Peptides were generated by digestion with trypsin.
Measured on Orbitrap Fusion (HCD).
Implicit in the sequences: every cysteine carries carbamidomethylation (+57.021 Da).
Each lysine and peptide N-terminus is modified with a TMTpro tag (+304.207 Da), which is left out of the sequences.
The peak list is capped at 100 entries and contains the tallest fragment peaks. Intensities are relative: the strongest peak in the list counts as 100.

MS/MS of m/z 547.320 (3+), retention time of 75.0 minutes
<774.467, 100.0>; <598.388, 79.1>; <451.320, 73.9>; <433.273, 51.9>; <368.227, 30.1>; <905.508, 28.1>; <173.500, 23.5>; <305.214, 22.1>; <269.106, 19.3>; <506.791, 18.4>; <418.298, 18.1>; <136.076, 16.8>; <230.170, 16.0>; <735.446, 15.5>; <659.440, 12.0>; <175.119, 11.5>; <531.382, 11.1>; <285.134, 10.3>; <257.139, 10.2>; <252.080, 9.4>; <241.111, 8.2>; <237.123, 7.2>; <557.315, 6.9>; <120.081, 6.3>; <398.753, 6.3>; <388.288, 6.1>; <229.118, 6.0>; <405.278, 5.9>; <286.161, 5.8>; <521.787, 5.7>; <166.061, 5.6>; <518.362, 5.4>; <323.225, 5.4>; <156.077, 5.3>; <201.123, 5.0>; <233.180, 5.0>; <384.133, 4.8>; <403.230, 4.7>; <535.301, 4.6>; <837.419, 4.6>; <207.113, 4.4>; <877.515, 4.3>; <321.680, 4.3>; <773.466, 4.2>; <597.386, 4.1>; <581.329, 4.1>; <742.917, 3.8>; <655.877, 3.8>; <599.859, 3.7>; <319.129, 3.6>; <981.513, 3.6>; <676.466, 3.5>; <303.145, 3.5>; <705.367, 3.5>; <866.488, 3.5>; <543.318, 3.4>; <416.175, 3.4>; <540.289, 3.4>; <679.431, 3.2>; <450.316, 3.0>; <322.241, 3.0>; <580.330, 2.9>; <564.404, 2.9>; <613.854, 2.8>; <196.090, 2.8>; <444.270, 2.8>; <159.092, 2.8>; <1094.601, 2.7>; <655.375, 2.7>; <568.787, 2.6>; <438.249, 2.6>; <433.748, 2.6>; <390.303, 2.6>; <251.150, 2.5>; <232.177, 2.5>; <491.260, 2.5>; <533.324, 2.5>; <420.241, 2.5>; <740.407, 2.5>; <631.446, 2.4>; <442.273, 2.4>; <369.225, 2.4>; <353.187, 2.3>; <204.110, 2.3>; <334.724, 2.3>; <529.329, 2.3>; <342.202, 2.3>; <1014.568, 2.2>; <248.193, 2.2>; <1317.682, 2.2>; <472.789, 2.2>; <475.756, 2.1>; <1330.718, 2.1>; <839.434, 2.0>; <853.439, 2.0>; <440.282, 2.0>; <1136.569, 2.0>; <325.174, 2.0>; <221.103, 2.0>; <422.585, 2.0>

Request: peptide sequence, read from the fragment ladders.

Converting the precursor at m/z 547.320 (3+) to neutral mass gives 1638.938 Da.

y ions, from the C-terminus, starting at water plus a proton (19.018):
y1 451.320: +432.302 = K(+304.21)
y2 598.388: +147.068 = F
y3 735.446: +137.058 = H
y4 866.488: +131.042 = M
y5 981.513: +115.025 = D
y6 1094.601: +113.088 = L/I
Beyond the last y ion, up to the whole peptide (MH+): 545.34 = maybe L/I + Q, after taking off the terminal +304.21; order not shown

The b-ion series, read from the N-terminus, with a start of 1.007 (one proton):
b1 433.273: +432.266 = Q with the terminal +304.21
b3 659.440: +226.167 = maybe L/I + L/I
b4 774.467: +115.027 = D
b5 905.508: +131.041 = M
Step from the final b ion to the whole peptide (MH+ - H2O): 716.43 = a gap, left open

Across the two ladders, b 433.273 to the complement of y 1094.601: 113.08 = L/I

The matched peptide reads QLLDMHFK and has a calculated mass of 1638.941 Da. The ladders do not distinguish L from I.

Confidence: 0.99
Annotated peaks: immonium F at 120.081; LD-CO internal at 201.123; LD internal at 229.118; MH-CO internal at 241.111; HF-CO internal at 257.139; MH internal at 269.106; HF internal at 285.134; cleaved tag at 305.214; LLD internal at 342.202; y3^2+ at 368.227; DMH internal at 384.133; y7^3+ at 403.230; a1 at 405.278; MHF internal at 416.175; b1 at 433.273; y4^2+ at 433.748; y1 at 451.320; y5^2+ at 491.260; a2 at 518.362; b6^2+ at 521.787; b2-NH3 at 529.329; y2 at 598.388; a3 at 631.446; b3 at 659.440; y3 at 735.446; b4 at 774.467; y4 at 866.488; a5 at 877.515; b5 at 905.508; y5 at 981.513; y6 at 1094.601